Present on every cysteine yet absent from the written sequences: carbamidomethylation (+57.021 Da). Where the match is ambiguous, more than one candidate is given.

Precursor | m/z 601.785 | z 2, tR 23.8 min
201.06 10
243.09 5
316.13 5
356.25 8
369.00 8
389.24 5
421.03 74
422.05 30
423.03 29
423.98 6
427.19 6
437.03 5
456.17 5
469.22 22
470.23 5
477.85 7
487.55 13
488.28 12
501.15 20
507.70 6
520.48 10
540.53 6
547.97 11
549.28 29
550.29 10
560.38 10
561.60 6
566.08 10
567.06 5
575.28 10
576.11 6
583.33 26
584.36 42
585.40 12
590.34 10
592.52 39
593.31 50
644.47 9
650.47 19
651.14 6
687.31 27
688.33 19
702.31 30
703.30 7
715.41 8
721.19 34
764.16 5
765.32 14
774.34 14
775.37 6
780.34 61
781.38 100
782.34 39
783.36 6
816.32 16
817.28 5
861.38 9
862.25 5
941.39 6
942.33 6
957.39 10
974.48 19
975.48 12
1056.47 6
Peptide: DISANPTDQNK (almost certain)
Mods: none
Calculated mass: 1201.5575 Da
Explained intensity: 18%
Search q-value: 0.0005
Measured neutral mass: 1201.555 Da
Ion assignments: a2 (201.06), y2-H2O (243.09), b3 (316.13), b4-H2O (369.00), y3 (389.24), b5 (501.15), precursor-H2O++ (592.52), y6 (702.31), y6 isotope (703.30), y7 (816.32), y7 isotope (817.28), y9-NH3 (957.39), y9 (974.48), y9 isotope (975.48), b10 (1056.47)

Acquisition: Digested with trypsin. Fragmentation was done with CID. MS2 resolution: low (0.5 m/z tolerance).